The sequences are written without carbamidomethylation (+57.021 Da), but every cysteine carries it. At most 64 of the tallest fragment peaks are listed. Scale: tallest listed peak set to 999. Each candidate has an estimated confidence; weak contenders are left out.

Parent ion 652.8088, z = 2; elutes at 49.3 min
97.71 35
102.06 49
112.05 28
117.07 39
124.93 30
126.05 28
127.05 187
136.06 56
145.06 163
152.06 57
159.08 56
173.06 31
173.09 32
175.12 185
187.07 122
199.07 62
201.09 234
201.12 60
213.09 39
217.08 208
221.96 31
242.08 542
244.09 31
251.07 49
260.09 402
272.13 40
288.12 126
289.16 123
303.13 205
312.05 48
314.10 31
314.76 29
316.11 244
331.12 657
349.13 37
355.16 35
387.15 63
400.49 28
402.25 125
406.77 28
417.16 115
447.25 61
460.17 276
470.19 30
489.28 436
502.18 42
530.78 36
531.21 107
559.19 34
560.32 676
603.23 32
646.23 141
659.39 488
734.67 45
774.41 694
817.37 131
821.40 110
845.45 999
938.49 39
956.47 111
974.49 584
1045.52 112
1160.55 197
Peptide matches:
1. (+43.01)-TDAEADVASLNR (confidence 0.99)
Modified residues: carbamylation on the N-terminus; Error: +2.0 ppm; Share of listed intensity explained: 80%
Identified fragments: 845.45 is y8, 774.41 is y7, 560.32 is y5, 331.12 is b3, 974.49 is y9, 242.08 is b2-H2O, 659.39 is y6, 489.28 is y4, 260.09 is b2, 460.17 is b4, 316.11 is DAE internal, 201.09 is AE internal, 303.13 is a3, 1160.55 is y11, 175.12 is y1, 145.06 is b1, 646.23 is b6, 402.25 is y3, 289.16 is y2, 187.07 is DA internal, 1045.52 is y10, 531.21 is b5, 387.15 is DAEA internal, 201.12 is SL internal, 159.08 is AS internal, 102.06 is E immonium, 272.13 is y2-NH3, 117.07 is a1, 173.09 is AE-CO internal

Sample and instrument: The analysed material came from Homo sapiens. The sample: strain: HCA2-hTert; material: primary fibroblasts; genotype: wild type; treatment: heavy SILAC labeling (13C6 Arg, 13C6 Lys); time: 4 days of labeling; medium: SILAC MEM with 15% dialyzed FBS; setting: confluent quiescent culture; fraction: 1. Which fragmentation method? HCD.